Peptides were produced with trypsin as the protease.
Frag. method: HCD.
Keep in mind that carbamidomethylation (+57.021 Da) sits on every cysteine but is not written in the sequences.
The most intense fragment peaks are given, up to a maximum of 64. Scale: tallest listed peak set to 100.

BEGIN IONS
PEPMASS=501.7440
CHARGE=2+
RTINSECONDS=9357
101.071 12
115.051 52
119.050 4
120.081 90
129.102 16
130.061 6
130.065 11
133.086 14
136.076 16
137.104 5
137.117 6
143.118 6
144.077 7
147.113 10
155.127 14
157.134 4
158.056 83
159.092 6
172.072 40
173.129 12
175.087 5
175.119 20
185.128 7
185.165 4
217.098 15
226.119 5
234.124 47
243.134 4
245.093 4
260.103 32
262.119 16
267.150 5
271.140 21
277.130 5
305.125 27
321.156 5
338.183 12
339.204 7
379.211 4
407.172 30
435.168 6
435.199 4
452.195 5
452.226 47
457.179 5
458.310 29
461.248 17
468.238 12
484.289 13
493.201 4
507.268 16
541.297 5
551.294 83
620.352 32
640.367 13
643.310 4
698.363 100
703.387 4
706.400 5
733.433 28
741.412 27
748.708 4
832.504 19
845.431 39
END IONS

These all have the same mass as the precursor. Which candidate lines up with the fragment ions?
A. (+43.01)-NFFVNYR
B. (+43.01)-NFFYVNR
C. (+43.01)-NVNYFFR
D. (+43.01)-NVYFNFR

Select A ((+43.01)-NFFVNYR).

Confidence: confident, 99%
Fragment annotation: y1 at 175.119 | y2 at 338.183 | y3 at 452.226 | y4 at 551.294 | y5 at 698.363 | y6 at 845.431 | b1 at 158.056 | b2 at 305.125 | b3 at 452.195 | y2-NH3 at 321.156 | y3-NH3 at 435.199 | b3-NH3 at 435.168 | a1 at 130.061 | a2 at 277.130 | Imm-F at 120.081 | Imm-Y at 136.076